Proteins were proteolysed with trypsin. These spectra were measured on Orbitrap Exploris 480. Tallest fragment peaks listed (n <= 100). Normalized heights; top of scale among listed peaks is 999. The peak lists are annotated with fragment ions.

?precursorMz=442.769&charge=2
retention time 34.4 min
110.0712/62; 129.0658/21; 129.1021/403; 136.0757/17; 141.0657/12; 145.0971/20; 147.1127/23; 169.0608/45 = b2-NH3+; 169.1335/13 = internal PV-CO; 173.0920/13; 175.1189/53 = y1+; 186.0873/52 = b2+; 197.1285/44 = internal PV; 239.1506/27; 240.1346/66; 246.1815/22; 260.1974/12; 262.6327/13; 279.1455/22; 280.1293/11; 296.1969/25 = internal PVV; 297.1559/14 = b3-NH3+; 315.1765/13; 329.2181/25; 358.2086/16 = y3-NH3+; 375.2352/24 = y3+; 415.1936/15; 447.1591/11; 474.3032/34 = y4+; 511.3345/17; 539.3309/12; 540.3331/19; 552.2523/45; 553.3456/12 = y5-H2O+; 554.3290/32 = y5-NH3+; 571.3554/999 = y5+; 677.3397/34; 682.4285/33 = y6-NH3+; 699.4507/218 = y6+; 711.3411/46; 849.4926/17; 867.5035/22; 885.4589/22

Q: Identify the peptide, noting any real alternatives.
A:
1) GQKPVVTR: almost certain

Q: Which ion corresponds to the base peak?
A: The ion y5+ gives the peak at m/z 571.3554; it corresponds to the last 5 residues (PVVTR), charge 1+.

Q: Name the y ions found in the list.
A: y1, y3, y4, y5 and y6.

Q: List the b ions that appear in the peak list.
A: b2.

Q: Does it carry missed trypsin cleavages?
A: It has none.